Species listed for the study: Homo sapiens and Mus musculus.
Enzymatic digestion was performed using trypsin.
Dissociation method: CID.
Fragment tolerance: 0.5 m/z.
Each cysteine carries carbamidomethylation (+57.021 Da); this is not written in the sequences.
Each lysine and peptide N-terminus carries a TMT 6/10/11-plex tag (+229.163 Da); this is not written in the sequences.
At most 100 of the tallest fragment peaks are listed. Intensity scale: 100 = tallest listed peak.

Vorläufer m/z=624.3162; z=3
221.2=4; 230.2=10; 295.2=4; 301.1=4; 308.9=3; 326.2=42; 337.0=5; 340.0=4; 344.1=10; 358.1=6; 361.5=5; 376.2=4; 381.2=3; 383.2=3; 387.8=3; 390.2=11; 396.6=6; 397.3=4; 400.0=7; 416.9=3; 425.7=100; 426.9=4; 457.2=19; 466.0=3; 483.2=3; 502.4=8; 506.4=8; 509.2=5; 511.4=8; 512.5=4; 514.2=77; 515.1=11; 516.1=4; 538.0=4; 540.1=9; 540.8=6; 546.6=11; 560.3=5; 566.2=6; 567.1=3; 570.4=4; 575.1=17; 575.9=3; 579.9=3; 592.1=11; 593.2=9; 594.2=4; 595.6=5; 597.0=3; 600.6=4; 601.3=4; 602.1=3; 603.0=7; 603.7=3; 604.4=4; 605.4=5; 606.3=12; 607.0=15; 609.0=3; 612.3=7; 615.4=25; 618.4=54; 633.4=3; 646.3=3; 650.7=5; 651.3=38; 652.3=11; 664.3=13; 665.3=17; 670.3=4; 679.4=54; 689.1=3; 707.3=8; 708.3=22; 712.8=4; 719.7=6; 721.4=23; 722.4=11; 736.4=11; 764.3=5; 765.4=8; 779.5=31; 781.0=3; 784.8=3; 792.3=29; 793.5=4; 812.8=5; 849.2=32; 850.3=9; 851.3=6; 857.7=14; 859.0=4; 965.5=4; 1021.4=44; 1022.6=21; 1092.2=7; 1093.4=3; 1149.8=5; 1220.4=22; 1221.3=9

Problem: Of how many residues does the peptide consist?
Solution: It contains 18 residues.

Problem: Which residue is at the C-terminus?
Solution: Arginine, i.e. R.

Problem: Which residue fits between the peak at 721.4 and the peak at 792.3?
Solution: The gap amounts to 70.9; the matching residue is alanine (A) at residue mass 71.0.

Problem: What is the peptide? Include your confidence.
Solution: {"LYSAGAGGDAGAHGGPQR": "99%"}

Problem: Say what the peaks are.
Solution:
mz,ion
457.2,y4
514.2,y5
651.3,y6
326.2,y6^2
779.5,y8
390.2,y8^2
425.7,y9^2
965.5,y10
483.2,y10^2
540.1,y12^2
604.4,y14^2
506.4,b2
664.3,b4
721.4,b5
792.3,b6
1021.4,b9
511.4,b9^2
546.6,b10^2
1220.4,b12
679.4,b13^2
708.3,b14^2
736.4,b15^2
784.8,b16^2
849.2,b17^2
646.3,b4-H2O
502.4,b9-H2O^2
575.1,b11^2 or b3-H2O
618.4,p-H2O^3
515.1,y5 M+1
652.3,y6 M+1
793.5,b6 M+1
1221.3,b12 M+1